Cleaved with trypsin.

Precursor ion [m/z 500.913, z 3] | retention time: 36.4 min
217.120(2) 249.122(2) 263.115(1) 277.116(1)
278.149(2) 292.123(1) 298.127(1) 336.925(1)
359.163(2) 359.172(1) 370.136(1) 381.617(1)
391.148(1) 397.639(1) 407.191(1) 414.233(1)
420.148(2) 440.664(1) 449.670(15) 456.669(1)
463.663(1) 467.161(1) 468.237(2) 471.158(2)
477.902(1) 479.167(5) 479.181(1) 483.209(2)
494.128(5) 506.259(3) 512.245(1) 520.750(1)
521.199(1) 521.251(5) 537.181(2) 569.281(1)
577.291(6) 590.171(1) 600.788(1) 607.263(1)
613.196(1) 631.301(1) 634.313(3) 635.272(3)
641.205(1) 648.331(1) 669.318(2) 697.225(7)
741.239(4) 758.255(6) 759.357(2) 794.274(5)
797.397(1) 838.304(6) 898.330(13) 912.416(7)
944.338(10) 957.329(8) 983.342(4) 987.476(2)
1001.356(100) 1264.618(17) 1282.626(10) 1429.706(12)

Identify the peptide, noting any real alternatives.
{"AFEIKDGAYVEMK": "very high, 99%"}

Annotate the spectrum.
278.149 [y2] | 407.191 [y3] | 414.233 [int(IKDG)] | 506.259 [y4] | 512.245 [y9-NH3²⁺] | 520.750 [y9²⁺] | 577.291 [y10²⁺] | 669.318 [y5] | 912.416 [y8] | 1264.618 [y11-H2O] | 1282.626 [y11] | 1429.706 [y12]

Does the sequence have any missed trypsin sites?
1 altogether: after K5.